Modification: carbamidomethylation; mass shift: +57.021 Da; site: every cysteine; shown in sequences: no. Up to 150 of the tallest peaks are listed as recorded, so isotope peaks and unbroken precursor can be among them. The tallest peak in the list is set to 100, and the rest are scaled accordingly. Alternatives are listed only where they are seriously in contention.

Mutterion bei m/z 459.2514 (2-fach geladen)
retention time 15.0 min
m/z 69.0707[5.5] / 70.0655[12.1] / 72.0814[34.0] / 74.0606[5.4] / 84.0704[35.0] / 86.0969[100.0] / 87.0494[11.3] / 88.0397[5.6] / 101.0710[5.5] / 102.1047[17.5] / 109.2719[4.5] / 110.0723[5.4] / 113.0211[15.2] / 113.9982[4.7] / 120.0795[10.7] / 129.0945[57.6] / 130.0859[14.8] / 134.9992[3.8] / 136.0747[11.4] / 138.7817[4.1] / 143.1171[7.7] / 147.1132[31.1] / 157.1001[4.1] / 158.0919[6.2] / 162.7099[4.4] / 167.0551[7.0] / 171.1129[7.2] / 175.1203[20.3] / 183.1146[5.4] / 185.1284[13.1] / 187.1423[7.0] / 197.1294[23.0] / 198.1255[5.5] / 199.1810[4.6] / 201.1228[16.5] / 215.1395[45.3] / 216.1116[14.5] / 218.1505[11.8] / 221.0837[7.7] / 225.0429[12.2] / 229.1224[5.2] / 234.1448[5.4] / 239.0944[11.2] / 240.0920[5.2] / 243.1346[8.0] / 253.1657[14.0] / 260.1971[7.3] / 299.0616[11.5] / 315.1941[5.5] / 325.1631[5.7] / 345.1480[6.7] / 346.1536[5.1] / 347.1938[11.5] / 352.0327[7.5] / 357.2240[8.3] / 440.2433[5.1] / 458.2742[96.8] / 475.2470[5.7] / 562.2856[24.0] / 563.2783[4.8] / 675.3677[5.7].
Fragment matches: 147.1132 y1 +K | 218.1505 y2 +A | 347.1938 y3 +E | 562.2856 y5 +SQ | 675.3677 y6 +I | 243.1346 b2 +EI | 130.0859 y1-NH3 | 201.1228 y2-NH3 | 229.1224 y4-H2O 2+ | 215.1395 a2 | 86.0969 L/I immonium | 101.0710 Q immonium
Top candidate: EIISQEAK
Probability: 99%
Other contenders: n/a
Molecular formula: C39H68N10O15
Explained intensity: 32%
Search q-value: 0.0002
From protein: Zinc metalloprotease ZmpB (zmpB, Q9L7Q2)
Taxon: Streptococcus pneumoniae
Measured neutral mass: 916.488 Da

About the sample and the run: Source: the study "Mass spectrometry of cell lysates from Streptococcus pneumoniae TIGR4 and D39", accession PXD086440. Organisms in this study: Streptococcus pneumoniae TIGR4 and Streptococcus pneumoniae D39. Experimental condition: strain: TIGR4; genotype: wild type; material: cell lysate; extract: size-exclusion fractions 4-5, >10 kDa, SDS-PAGE band. Digestion enzyme: trypsin. Measurements were performed with Q Exactive HF as the instrument.